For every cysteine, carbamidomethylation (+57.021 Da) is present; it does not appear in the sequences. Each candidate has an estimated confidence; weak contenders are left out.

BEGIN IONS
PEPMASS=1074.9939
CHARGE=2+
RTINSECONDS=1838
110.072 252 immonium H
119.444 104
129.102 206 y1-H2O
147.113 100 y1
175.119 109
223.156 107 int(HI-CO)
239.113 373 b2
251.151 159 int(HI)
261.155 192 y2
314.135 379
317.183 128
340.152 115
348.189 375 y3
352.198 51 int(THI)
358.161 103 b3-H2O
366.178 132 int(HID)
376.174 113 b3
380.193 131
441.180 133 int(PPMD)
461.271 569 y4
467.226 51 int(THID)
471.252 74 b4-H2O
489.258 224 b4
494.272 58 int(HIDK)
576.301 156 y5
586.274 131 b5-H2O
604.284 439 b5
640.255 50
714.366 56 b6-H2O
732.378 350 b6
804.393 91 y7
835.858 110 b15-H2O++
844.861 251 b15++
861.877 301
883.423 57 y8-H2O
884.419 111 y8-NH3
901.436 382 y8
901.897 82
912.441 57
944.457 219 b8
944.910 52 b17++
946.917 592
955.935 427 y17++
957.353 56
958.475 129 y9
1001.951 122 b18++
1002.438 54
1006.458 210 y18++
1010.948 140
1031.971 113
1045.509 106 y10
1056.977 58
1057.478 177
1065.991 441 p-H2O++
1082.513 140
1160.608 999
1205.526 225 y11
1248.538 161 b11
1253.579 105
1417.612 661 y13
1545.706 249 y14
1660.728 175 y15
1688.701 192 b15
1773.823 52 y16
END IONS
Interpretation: HTHIDKPDCSGPPMDISNK
Confidence in the match: 0.99
Alternatives: none
Modifications: only the fixed ones
Formula: C89H141N27O31S2
Intensity explained: 69%
Cleavages seen: 16 of 18
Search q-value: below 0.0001
Source protein: Transmembrane 9 superfamily member 2 (TM9SF2, Q99805)
Species: Homo sapiens
Residues the ladder does not order: P7-D8, P13-M14

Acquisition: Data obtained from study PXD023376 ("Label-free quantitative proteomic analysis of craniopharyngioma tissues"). The sample derives from Homo sapiens. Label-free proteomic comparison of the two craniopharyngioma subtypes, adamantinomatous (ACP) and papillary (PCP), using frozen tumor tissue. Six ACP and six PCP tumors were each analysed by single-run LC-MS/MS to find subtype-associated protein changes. Sample conditions: material: tumor tissue; clinical group: papillary craniopharyngioma. Enzymatic digestion was performed using trypsin. Spectra were recorded on Q Exactive Plus using HCD fragmentation.